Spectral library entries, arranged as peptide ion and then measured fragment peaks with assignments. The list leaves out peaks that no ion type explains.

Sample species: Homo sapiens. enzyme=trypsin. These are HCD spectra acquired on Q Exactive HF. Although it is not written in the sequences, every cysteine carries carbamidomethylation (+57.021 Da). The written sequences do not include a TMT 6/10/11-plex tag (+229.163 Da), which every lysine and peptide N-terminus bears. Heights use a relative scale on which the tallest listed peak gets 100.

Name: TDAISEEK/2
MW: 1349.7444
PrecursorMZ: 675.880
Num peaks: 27
217.082 3 int. SE
230.170 100 whole tag
303.223 17 a1
331.217 17 b1
376.276 31 y1
428.234 4 b2-H2O
446.244 85 b2
487.308 4 y2-H2O
489.286 9 a3
505.318 24 y2
517.282 51 b3
602.371 12 a4
630.365 30 b4
634.360 9 y3
666.872 8 parent-H2O++
699.384 3 b5-H2O
703.380 4 y4-H2O
717.398 13 b5
721.393 38 y4
818.444 5 a6
828.430 6 b6-H2O
834.475 13 y5
846.440 14 b6
905.513 21 y6
947.488 4 a7
975.481 11 b7
1020.538 6 y7
Certainty: near certain, 99%

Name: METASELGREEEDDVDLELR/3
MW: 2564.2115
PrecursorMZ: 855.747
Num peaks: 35
112.087 10 imm. R-NH3
158.092 22 y1-NH3
175.119 72 y1
215.139 9 int. EL-CO
230.170 78 whole tag
243.134 12 int. EL
271.176 20 y2-NH3
288.203 100 y2
333.215 12 a1
361.210 16 b1
462.258 9 a2
490.253 17 b2
530.330 82 y4
591.301 15 b3
602.812 8 b9++
645.356 8 y5
662.337 22 b4
731.360 8 b5-H2O
744.424 40 y6
749.370 19 b5
844.411 6 y14++
844.913 8 y14++ iso1
850.415 11 a6
853.890 21 b13++
859.452 30 y7
860.401 9 b6-H2O
878.412 38 b6
911.404 42 b14++
974.477 10 y8
991.493 8 b7
1018.451 42 b16++
1074.992 6 b17++
1103.518 11 y9
1232.565 6 y10
1361.610 7 y11
Certainty: near certain, 99%

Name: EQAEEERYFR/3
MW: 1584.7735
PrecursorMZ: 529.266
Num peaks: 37
112.087 29 imm. R-NH3
120.081 35 imm. F
136.076 30 imm. Y
158.092 26 y1-NH3
173.092 7 int. AE-CO
175.119 89 y1
201.087 11 int. AE
230.170 52 whole tag
241.082 20 int. EE-H2O
259.092 7 int. EE
305.161 13 y2-NH3
321.179 28 y4++
322.187 32 y2
331.217 23 a1
359.212 67 b1
376.696 9 y5-H2O++
385.701 43 y5++
450.221 13 y6++
459.276 21 a2
468.225 11 y3-NH3
485.251 59 y3
487.271 100 b2
541.282 8 b3-NH3
550.261 8 y8++
551.273 18 b7++
558.308 61 b3
605.778 9 y9-NH3++
614.292 19 y9++
624.325 25 y4-NH3
659.356 20 a4
687.351 48 b4
753.367 25 y5-NH3
788.398 10 a5
816.393 20 b5
882.410 23 y6-NH3
1011.452 15 y7-NH3
1082.490 17 y8-NH3
Certainty: near certain, 99%

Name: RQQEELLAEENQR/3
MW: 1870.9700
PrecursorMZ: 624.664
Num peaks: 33
112.087 18 imm. R-NH3
158.092 24 y1-NH3
173.092 10 int. AE-CO
175.119 68 y1
185.127 22 int. LA
201.087 12 int. AE
230.170 88 whole tag
241.082 19 int. EE-H2O
259.092 9 int. EE
286.151 12 y2-NH3
386.219 30 b4++
400.194 14 y3-NH3
417.220 29 y3
450.740 100 b5++
497.303 20 b2-NH3
507.282 41 b6++
514.330 18 b2
546.263 40 y4
563.825 41 b7++
599.342 21 b8++
663.864 20 b9++
675.305 37 y5
746.342 74 y6
754.404 30 b4-NH3
771.430 11 b4
859.427 51 y7
872.478 16 a5
883.447 35 b5-NH3
900.472 37 b5
972.510 18 y8
996.531 9 b6-NH3
1013.555 19 b6
1101.552 9 y9
Certainty: near certain, 99%

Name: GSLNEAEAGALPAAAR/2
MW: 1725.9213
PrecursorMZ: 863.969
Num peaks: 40
112.087 11 imm. R-NH3
141.102 12 int. PA-CO
158.092 19 y1-NH3
169.097 32 int. PA
175.119 73 y1
185.127 10 int. AL
229.129 13 y2-NH3
230.170 100 whole tag
240.134 35 int. PAA
244.093 10 int. NE
246.156 10 y2
259.197 11 a1
287.191 32 b1
300.166 12 y3-NH3
311.171 22 int. PAAA
346.228 32 a2
374.224 53 b2
459.312 26 a3
468.257 35 y5-NH3
485.283 44 y5
487.307 22 b3
598.366 14 y6
601.350 49 b4
702.398 29 a5
726.426 23 y8
730.393 68 b5
797.462 58 y9
801.430 37 b6
902.476 14 a7
926.503 20 y10
930.472 47 b7
997.542 45 y11
1001.509 22 b8
1058.531 43 b9
1101.574 16 a10
1126.585 19 y12
1129.567 47 b10
1240.626 20 y13
1242.652 16 b11
1440.739 11 y15
Certainty: near certain, 99%